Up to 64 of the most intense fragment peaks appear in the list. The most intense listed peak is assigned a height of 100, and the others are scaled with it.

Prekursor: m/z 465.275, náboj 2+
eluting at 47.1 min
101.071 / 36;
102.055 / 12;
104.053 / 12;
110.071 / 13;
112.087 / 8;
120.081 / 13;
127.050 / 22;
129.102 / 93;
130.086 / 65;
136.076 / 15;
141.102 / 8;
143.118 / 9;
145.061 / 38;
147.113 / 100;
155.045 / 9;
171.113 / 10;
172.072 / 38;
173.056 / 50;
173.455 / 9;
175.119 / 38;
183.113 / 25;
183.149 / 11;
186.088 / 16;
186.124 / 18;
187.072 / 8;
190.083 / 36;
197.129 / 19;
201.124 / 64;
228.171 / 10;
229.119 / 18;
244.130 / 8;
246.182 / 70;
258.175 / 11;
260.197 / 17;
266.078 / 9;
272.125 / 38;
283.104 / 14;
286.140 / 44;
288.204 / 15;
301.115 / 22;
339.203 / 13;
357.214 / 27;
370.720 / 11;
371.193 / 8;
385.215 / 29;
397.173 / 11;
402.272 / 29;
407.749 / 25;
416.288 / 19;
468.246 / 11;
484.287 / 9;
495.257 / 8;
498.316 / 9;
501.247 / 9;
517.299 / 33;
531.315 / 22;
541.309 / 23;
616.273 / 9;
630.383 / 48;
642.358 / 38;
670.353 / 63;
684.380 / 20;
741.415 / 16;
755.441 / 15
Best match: RIDVGELK
Conf.: 0.85
Other possibilities: NGKLDGVVK 0.10
Modified residues: none | Elemental formula: C40H72N12O13 | Theoretical neutral mass: 928.5342 Da | Neutral mass: 928.535 Da | Stretches of unproven order: R1-D3
Annotated peaks (first sequence):
101.071 / 36 [unknown];
102.055 / 12 [immonium E];
104.053 / 12 [unknown];
110.071 / 13 [unknown];
112.087 / 8 [immonium R-NH3];
120.081 / 13 [unknown];
127.050 / 22 [unknown];
129.102 / 93 [y1-H2O];
130.086 / 65 [y1-NH3];
136.076 / 15 [unknown];
141.102 / 8 [unknown];
143.118 / 9 [unknown];
145.061 / 38 [unknown];
147.113 / 100 [y1];
155.045 / 9 [unknown];
171.113 / 10 [unknown];
172.072 / 38 [unknown];
173.056 / 50 [unknown];
173.455 / 9 [unknown];
175.119 / 38 [unknown];
183.113 / 25 [unknown];
183.149 / 11 [unknown];
186.088 / 16 [unknown];
186.124 / 18 [unknown];
187.072 / 8 [unknown];
190.083 / 36 [unknown];
197.129 / 19 [unknown];
201.124 / 64 [unknown];
228.171 / 10 [unknown];
229.119 / 18 [unknown];
244.130 / 8 [unknown];
246.182 / 70 [unknown];
258.175 / 11 [unknown];
260.197 / 17 [y2];
266.078 / 9 [unknown];
272.125 / 38 [internal DVG];
283.104 / 14 [unknown];
286.140 / 44 [internal VGE];
288.204 / 15 [unknown];
301.115 / 22 [unknown];
339.203 / 13 [unknown];
357.214 / 27 [unknown];
370.720 / 11 [unknown];
371.193 / 8 [unknown];
385.215 / 29 [b3];
397.173 / 11 [unknown];
402.272 / 29 [unknown];
407.749 / 25 [unknown];
416.288 / 19 [unknown];
468.246 / 11 [unknown];
484.287 / 9 [b4];
495.257 / 8 [unknown];
498.316 / 9 [unknown];
501.247 / 9 [unknown];
517.299 / 33 [unknown];
531.315 / 22 [unknown];
541.309 / 23 [b5];
616.273 / 9 [unknown];
630.383 / 48 [unknown];
642.358 / 38 [a6];
670.353 / 63 [b6];
684.380 / 20 [unknown];
741.415 / 16 [unknown];
755.441 / 15 [unknown]

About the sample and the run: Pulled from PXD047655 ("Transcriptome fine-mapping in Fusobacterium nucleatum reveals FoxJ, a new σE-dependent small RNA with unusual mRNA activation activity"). Sample: Fusobacterium nucleatum subsp. nucleatum ATCC 23726. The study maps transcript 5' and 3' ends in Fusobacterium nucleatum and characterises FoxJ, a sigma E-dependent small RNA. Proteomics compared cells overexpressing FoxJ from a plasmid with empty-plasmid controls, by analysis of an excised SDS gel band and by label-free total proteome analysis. Experimental condition: strain: ATCC 23726; material: cells; genome: NZ_CP028109.1. Digest: trypsin. The spectra come from Orbitrap Fusion, and fragmentation was by HCD.